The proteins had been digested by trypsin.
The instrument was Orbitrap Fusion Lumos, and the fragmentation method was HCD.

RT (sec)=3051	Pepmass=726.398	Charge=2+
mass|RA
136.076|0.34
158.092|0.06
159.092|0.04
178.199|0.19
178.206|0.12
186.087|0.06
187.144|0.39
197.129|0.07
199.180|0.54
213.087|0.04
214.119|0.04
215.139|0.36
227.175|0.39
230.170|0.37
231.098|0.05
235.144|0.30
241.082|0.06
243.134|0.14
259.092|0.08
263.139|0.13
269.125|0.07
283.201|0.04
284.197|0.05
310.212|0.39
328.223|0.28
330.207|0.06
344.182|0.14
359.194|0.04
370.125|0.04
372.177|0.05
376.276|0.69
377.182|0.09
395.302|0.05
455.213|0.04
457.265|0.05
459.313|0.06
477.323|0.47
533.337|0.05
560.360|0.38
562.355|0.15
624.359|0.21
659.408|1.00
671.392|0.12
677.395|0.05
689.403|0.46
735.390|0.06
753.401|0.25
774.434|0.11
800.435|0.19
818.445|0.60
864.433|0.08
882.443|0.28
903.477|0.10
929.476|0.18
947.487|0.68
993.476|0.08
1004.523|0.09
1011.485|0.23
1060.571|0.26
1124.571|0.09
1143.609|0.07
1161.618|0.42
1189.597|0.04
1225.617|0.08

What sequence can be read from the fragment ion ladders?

The neutral mass calculated from the precursor m/z 726.398 and charge 2+ is 1450.781 Da.

y series | from C-terminus | start H2O + H+ (19.018):
y1 376.276: +357.258 = K(+229.16)
y2 477.323: +101.047 = T
y3 624.359: +147.036 = M(+15.99)
y4 753.401: +129.042 = E
y5 882.443: +129.042 = E
y6 1011.485: +129.042 = E
y7 1124.571: +113.086 = L/I
y8 1225.617: +101.046 = T
Intact peptide (MH+) less the final y ion: 226.17 = tentatively L/I + L/I

The b ions, taken from the N-terminus, build up from a proton (1.007):
b2 227.175: +226.168 = tentatively L/I + L/I
b3 328.223: +101.048 = T

So far the sequence reads [226.168]TLEEEM[Oxidation]TK[TMT6plex], with masses in place of the unread parts. L stands for leucine or isoleucine, which have the same mass.

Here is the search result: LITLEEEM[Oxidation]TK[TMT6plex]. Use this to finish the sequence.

Gap 226.168 -> LI (226.168)
Calculated mass 1450.779 Da; observed 1450.781 Da.

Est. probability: 0.99
Peak identities:
- a2, 199.180
- b2, 227.175
- whole tag, 230.170
- b3-H2O, 310.212
- b3, 328.223
- TLE internal, 344.182
- LEE internal, 372.177
- y1, 376.276
- ITLE internal, 457.265
- y2-H2O, 459.313
- y2, 477.323
- y3-CH4SO, 560.360
- y3, 624.359
- y4-CH4SO, 689.403
- y4-H2O, 735.390
- y4, 753.401
- y5-CH4SO, 818.445
- y5-H2O, 864.433
- y5, 882.443
- y6-CH4SO, 947.487
- y6-H2O, 993.476
- y6, 1011.485
- y7-CH4SO, 1060.571
- y7, 1124.571
- y8-CH4SO, 1161.618
- y8, 1225.617